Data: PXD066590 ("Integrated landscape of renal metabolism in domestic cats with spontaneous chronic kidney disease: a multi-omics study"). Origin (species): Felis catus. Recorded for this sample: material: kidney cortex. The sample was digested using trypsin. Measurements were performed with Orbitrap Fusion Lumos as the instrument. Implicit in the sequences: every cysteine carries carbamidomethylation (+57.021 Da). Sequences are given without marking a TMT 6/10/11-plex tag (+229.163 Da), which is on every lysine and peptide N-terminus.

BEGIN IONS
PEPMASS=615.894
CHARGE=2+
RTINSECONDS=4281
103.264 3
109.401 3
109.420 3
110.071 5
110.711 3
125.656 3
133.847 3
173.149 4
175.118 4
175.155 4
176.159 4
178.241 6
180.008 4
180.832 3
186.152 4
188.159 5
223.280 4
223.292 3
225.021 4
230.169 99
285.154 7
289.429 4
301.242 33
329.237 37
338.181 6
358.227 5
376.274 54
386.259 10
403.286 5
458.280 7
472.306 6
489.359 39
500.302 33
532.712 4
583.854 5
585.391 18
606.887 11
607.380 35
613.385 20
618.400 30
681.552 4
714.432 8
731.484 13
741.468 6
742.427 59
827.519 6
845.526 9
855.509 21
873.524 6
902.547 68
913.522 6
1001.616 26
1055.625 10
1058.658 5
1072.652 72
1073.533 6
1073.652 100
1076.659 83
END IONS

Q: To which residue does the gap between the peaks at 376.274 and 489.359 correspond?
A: Between the peaks lies a gap of 113.085, matching leucine or isoleucine (L/I), for which the residue mass is 113.084.

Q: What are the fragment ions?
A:
- 376.27: y1 +K
- 489.36: y2 +I
- 618.40: y3 +E
- 731.48: y4 +I
- 845.53: y5 +N
- 902.55: y6 +G
- 329.24: b1 +V
- 386.26: b2 +G
- 500.30: b3 +N
- 613.39: b4 +I
- 742.43: b5 +E
- 855.51: b6 +I
- 827.52: y5-H2O
- 301.24: a1
- 472.31: a3
- 585.39: a4
- 714.43: a5
- 606.89: precursor-H2O²⁺
- 607.38: precursor-NH3²⁺
- 285.15: internal GNI
- 230.17: cleaved tag

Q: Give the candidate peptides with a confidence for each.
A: VGNIEIK
Conf.: 0.99

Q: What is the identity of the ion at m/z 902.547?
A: The m/z 902.547 peak is y6, meaning the last 6 residues (GNIEIK), charge 1+.

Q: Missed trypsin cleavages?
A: No missed cleavages.

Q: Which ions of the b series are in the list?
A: b1, b2, b3, b4, b5 and b6.

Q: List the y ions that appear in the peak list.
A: y1, y2, y3, y4, y5 and y6.